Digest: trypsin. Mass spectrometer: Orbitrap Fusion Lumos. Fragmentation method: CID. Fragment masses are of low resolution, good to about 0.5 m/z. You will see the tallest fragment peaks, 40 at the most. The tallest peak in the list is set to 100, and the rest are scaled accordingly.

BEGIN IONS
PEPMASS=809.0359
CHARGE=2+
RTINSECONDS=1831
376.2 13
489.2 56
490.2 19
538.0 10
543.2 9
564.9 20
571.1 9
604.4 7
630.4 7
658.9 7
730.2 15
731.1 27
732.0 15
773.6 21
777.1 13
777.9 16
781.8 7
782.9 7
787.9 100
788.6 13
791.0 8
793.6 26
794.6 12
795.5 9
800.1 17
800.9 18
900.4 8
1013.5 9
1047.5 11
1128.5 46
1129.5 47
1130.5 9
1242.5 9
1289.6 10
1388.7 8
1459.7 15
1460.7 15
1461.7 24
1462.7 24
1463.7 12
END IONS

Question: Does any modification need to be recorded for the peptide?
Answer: Yes, the peptide carries a TMT 6/10/11-plex tag on the N-terminus, a TMT 6/10/11-plex tag on K4 and a TMT 6/10/11-plex tag on K8.

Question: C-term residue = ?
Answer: K (lysine).

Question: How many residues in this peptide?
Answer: It has 8 residues.

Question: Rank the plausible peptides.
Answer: {"(tmt)-ALEK(tmt)IDLK(tmt)": 0.99}

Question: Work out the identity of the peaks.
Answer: y1 376.2, y2 489.2, y2 iso1 490.2, y5²⁺ 538.0, b3 543.2, b6²⁺ 564.9, y3 604.4, y7²⁺ 658.9, precursor-H2O²⁺ 800.1, b4 900.4, b5 1013.5, b6 1128.5

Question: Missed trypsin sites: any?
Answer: Yes, 1: after K4.